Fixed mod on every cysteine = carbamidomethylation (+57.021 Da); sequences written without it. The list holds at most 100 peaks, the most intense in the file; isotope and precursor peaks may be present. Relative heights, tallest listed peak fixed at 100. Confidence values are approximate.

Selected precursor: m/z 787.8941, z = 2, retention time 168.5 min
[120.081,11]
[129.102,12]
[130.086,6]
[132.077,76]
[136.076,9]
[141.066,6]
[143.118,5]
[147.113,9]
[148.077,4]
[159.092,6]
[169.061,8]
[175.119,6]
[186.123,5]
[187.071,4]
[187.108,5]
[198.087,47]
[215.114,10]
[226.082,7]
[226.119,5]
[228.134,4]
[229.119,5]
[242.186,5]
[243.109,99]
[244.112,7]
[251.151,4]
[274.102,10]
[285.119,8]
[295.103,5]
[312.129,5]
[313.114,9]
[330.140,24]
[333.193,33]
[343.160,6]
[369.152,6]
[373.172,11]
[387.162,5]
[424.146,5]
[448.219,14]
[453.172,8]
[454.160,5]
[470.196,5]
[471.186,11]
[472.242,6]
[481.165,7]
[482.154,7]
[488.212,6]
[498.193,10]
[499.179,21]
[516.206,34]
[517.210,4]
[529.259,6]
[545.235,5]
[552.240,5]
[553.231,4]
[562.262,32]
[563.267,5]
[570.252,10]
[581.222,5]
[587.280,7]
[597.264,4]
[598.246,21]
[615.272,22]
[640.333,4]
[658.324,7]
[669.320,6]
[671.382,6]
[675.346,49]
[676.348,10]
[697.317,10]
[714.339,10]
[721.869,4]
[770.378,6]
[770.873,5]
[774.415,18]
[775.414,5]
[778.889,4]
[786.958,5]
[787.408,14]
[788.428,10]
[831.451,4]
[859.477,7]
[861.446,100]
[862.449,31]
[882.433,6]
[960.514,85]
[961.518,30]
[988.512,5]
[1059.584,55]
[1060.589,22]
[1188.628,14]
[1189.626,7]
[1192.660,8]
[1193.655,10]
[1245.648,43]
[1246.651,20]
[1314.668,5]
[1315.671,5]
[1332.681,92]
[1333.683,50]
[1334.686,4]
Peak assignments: nothing assigned
Call: none found
Observed mass: 1573.774 Da

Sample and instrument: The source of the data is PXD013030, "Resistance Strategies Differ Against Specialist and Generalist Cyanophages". The peptides result from digestion with trypsin. Instrument: Q Exactive (fragmentation by HCD).